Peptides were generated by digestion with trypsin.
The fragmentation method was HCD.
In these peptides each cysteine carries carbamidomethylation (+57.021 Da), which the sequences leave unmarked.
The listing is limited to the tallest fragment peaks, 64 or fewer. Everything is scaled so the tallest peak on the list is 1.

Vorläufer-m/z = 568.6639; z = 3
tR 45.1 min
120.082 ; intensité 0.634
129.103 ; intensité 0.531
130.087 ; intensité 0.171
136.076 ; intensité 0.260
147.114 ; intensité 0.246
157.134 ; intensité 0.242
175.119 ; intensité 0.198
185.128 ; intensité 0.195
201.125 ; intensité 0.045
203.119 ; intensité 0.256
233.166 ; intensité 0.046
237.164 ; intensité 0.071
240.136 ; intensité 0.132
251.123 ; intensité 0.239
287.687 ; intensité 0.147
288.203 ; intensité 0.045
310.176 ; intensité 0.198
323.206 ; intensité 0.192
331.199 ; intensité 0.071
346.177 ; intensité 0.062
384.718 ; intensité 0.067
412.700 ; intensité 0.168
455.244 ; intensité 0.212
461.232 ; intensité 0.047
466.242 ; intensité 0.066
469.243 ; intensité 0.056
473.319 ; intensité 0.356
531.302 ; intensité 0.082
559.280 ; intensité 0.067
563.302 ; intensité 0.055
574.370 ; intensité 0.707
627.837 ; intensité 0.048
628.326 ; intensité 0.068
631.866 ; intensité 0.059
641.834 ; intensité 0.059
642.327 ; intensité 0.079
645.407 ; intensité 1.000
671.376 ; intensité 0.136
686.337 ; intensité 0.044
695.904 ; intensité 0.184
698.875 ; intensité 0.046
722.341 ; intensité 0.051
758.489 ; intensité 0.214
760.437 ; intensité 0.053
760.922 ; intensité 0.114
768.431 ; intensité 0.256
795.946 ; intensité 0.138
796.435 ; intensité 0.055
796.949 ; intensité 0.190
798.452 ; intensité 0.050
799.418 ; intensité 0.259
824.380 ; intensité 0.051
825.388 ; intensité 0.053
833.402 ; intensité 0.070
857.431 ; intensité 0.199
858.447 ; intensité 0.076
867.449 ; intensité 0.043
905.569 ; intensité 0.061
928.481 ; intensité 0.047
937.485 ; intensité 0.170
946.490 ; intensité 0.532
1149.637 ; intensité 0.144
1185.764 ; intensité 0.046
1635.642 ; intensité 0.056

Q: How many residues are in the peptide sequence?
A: 15 residues in total.

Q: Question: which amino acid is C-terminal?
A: Arginine, i.e. R.

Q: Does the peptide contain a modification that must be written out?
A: No, nothing to report.

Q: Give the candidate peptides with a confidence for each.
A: IAEKIDEFLATGKLR, probability 99%

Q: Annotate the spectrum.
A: 120.08 [imm F]; 157.13 [a2]; 175.12 [y1]; 185.13 [b2]; 237.16 [y4 2+]; 287.69 [y5 2+]; 288.20 [y2]; 323.21 [y6 2+]; 473.32 [y4]; 574.37 [y5]; 631.87 [y11 2+]; 645.41 [y6]; 695.90 [y12 2+]; 758.49 [y7]; 760.44 [y13 2+]; 795.95 [y14 2+]; 799.42 [b7]; 905.57 [y8]; 928.48 [b8-H2O]; 946.49 [b8]; 1149.64 [y10]

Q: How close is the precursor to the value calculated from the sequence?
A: Error +4.7 ppm vs. calculated m/z 568.6612.

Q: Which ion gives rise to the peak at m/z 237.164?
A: m/z 237.164 is due to y4 2+, that is, the last 4 residues (GKLR), charge 2+.

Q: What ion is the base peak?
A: Ion: y6. m/z: 645.407. Corresponds to the last 6 residues (ATGKLR), charge 1+.